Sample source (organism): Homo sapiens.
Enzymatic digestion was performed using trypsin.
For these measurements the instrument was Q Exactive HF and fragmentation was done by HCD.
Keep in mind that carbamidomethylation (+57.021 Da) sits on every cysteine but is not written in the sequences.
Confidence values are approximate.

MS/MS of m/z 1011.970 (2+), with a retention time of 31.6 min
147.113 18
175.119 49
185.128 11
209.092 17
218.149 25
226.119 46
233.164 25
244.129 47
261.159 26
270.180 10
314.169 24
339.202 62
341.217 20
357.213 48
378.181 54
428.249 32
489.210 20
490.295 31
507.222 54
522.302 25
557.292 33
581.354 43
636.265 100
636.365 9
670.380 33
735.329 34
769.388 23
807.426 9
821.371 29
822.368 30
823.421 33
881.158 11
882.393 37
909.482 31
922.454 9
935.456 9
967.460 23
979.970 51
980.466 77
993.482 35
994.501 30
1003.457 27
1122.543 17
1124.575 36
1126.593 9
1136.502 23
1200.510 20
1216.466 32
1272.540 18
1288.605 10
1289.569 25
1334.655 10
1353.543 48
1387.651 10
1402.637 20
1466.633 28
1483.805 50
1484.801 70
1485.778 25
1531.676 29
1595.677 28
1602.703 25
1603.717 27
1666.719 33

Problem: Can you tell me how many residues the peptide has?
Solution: Peptide length = 17 residues.

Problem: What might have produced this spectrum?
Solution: DKLAELH(+15.99)GNM(+15.99)FVEECAK - good

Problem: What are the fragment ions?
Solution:
147.113 y1
185.128 internal-LA
218.149 y2
226.119 b2-18
244.129 b2
314.169 internal-LAE
339.202 b3-18
357.213 b3
378.181 y3
428.249 b4
489.210 y4-18
507.222 y4
557.292 b5
636.265 y5
670.380 b6
735.329 y6
823.421 b7
882.393 y7
979.970 parent-64^2
980.466 parent-64^2+i
994.501 b9
1003.457 parent-17^2
1136.502 y10-64
1200.510 y10
1288.605 b11
1353.543 y11
1387.651 b12
1402.637 y12-64
1466.633 y12
1531.676 y13-64
1595.677 y13
1666.719 y14

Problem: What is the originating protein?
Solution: NAD-dependent protein deacylase sirtuin-6 (SIRT6, Q8N6T7), residues 127 to 143.

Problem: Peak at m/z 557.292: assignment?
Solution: m/z 557.292 corresponds to b5, i.e. the first 5 residues (DKLAE), charge 1+.

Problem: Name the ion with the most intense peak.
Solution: m/z 636.265: y5, the last 5 residues (EECAK), charge 1+.

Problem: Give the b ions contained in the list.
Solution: b2, b3, b4, b5, b6, b7, b9, b11 and b12.